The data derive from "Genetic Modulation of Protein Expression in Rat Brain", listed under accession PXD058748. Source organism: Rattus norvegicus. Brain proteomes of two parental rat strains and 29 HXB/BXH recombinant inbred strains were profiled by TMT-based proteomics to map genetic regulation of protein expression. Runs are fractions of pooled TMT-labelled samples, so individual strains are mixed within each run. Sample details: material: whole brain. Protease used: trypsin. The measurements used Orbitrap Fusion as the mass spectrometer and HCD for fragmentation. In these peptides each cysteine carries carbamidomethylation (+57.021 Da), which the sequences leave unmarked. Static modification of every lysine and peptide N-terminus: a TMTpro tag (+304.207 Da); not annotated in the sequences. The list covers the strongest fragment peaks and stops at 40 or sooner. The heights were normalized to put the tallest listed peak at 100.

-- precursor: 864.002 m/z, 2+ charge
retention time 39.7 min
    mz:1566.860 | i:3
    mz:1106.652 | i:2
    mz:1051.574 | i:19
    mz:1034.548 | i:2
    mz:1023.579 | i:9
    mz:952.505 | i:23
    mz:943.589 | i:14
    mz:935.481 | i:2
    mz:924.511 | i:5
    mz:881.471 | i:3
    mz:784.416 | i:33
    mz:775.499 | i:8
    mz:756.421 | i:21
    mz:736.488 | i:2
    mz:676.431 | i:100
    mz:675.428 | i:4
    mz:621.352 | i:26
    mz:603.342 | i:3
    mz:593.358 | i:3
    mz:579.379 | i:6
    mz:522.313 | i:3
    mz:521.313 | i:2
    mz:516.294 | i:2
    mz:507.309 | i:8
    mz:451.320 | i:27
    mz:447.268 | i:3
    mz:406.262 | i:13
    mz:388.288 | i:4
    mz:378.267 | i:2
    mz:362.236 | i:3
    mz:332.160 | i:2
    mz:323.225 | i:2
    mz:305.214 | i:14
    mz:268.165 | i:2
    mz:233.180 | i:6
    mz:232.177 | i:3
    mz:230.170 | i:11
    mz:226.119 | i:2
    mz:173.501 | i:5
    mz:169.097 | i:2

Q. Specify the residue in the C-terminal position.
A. Lysine, written K.

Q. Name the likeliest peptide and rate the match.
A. {"TTNYPAVPQK": "near certain"}

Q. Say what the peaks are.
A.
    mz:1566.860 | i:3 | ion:none
    mz:1106.652 | i:2 | ion:y7
    mz:1051.574 | i:19 | ion:b7
    mz:1034.548 | i:2 | ion:b7-NH3
    mz:1023.579 | i:9 | ion:a7
    mz:952.505 | i:23 | ion:b6
    mz:943.589 | i:14 | ion:y6
    mz:935.481 | i:2 | ion:b6-NH3
    mz:924.511 | i:5 | ion:a6
    mz:881.471 | i:3 | ion:b5
    mz:784.416 | i:33 | ion:b4
    mz:775.499 | i:8 | ion:y4
    mz:756.421 | i:21 | ion:a4
    mz:736.488 | i:2 | ion:none
    mz:676.431 | i:100 | ion:y3
    mz:675.428 | i:4 | ion:none
    mz:621.352 | i:26 | ion:b3
    mz:603.342 | i:3 | ion:b3-H2O
    mz:593.358 | i:3 | ion:a3
    mz:579.379 | i:6 | ion:y2
    mz:522.313 | i:3 | ion:none
    mz:521.313 | i:2 | ion:none
    mz:516.294 | i:2 | ion:none
    mz:507.309 | i:8 | ion:b2
    mz:451.320 | i:27 | ion:y1
    mz:447.268 | i:3 | ion:none
    mz:406.262 | i:13 | ion:b1
    mz:388.288 | i:4 | ion:none
    mz:378.267 | i:2 | ion:a1
    mz:362.236 | i:3 | ion:none
    mz:332.160 | i:2 | ion:int(YPA)
    mz:323.225 | i:2 | ion:none
    mz:305.214 | i:14 | ion:intact tag
    mz:268.165 | i:2 | ion:int(PAV)
    mz:233.180 | i:6 | ion:none
    mz:232.177 | i:3 | ion:none
    mz:230.170 | i:11 | ion:none
    mz:226.119 | i:2 | ion:int(PQ)
    mz:173.501 | i:5 | ion:none
    mz:169.097 | i:2 | ion:int(PA)